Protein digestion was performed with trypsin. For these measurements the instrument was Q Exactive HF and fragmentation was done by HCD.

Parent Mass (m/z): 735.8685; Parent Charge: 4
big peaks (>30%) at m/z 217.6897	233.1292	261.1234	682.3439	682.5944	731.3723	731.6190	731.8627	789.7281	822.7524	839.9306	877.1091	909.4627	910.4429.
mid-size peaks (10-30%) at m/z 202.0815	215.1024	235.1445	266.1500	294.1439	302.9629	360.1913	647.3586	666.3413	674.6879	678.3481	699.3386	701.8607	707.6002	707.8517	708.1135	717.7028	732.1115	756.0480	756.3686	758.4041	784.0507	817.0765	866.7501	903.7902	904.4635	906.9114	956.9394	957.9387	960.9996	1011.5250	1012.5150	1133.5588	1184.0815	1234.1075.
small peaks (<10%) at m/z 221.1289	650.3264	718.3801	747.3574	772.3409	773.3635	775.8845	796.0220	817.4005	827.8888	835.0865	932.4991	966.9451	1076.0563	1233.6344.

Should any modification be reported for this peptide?
Yes, this peptide carries acetylation on the N-terminus.

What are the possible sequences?
(ac)-ATPYVTDETGGKYIASTQRPDGTWRK
Certainty: 99%
Other possibilities: nothing close

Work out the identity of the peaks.
mz,ion
647.3586,y5+
666.3413,y11++
701.8607,y12++
758.4041,y13++
839.9306,y14++
932.4991,y16++
960.9996,y17++
1011.5250,y18++
674.6879,y18+++
1076.0563,y19++
717.7028,y19+++
1133.5588,y20++
756.0480,y20+++
1184.0815,y21++
789.7281,y21+++
1233.6344,y22++
822.7524,y22+++
877.1091,y23+++
909.4627,y24+++
682.3439,y24++++
707.6002,y25++++
215.1024,b2+
294.1439,b3-H2O+
772.3409,b7-H2O+
731.3723,parent-H2O++++
731.6190,parent-NH3++++
233.1292,PY-CO internal
261.1234,PY internal
360.1913,PYV internal
682.5944,y24++++ M+1
707.8517,y25++++ M+1